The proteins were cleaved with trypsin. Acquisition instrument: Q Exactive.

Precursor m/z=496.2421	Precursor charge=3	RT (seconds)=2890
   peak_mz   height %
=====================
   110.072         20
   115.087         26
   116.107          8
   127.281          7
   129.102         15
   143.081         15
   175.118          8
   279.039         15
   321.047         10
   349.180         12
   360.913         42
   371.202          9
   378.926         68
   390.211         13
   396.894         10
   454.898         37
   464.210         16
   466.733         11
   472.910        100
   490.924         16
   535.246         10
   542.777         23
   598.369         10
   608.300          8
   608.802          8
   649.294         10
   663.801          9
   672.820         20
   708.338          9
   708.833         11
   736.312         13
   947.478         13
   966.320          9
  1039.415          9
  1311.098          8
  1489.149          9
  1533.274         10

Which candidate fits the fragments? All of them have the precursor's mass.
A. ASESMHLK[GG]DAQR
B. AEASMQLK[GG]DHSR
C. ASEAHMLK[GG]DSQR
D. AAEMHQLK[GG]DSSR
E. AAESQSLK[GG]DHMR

AAEMHQLK[GG]DSSR, choice D. Number of matched b and y ions: 2 for A, 3 for B, 3 for C, 9 for D and 5 for E.

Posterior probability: 99%
Peak labels: 110.072: immonium H, 115.087: a2, 143.081: b2, 175.118: y1, 349.180: y3, 464.210: y4, 542.777: y8++, 608.300: y9++, 608.802: y9++ isotope, 672.820: y10++, 708.338: y11++, 947.478: y7